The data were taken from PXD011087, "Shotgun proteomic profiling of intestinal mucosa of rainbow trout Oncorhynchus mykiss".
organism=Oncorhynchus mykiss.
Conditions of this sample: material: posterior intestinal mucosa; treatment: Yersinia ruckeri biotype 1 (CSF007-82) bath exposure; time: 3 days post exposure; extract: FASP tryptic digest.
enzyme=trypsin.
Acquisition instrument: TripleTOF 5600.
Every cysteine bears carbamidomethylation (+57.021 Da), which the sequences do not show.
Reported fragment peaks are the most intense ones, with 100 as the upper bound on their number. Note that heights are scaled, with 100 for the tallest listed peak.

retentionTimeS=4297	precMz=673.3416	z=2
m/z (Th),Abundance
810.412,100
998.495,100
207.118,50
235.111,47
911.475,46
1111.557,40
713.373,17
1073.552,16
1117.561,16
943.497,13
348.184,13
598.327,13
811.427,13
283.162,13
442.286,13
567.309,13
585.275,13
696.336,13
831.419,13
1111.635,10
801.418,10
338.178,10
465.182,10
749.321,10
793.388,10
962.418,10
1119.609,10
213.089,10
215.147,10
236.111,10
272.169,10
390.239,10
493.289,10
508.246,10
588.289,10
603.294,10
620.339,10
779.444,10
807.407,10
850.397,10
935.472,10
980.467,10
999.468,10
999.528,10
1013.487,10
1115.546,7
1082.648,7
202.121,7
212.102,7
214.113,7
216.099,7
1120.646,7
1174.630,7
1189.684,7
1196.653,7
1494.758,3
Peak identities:
mz,ion
213.09,int PD
235.11,b2
338.18,y2
348.18,y5-H2O(2+)
598.33,y4
696.34,y5-NH3
713.37,y5
793.39,y6-NH3
810.41,y6
911.48,y7
980.47,y8-H2O
998.50,y8
1111.56,y9
Candidate peptides:
#1 SFLSTPDFLYR	99%
Chemical formula: C64H92N14O18 | Monoisotopic mass: 1344.6714 Da | Precursor mass error: -2.0 ppm | Explained intensity: 48% | Backbone bonds with an ion: 7 of 10 | Species: Oncorhynchus mykiss | Order taken from the database: S1-F2, F8-L9, Y10-R11